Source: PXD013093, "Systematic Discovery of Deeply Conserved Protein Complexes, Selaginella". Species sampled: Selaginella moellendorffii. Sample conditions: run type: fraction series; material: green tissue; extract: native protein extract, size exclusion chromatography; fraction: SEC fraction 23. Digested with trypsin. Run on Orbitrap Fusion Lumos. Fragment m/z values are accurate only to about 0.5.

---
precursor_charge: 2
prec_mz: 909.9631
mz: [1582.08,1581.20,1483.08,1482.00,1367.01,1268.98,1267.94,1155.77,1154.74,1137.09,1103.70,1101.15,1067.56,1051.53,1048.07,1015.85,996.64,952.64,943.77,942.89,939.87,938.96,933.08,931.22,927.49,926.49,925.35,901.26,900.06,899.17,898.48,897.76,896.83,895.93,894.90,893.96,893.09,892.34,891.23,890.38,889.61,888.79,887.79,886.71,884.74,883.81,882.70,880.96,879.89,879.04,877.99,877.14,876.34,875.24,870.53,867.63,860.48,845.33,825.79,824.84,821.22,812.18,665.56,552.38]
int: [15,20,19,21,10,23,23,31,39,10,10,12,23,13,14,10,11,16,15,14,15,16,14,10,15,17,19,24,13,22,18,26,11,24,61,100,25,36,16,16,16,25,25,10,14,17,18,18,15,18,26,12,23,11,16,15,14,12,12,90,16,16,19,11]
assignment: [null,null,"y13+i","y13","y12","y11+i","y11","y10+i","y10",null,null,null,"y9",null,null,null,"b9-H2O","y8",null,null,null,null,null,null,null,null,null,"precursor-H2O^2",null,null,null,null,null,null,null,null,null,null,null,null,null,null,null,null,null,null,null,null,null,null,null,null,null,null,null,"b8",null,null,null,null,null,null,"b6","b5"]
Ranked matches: {"THVDVLSDFSEELTVK": "fairly high, 90%"}
Modified residues: none | Precursor error: +3.8 ppm | Bond coverage: 6 of 15 | Order taken from the database: T1-V3, F9-K16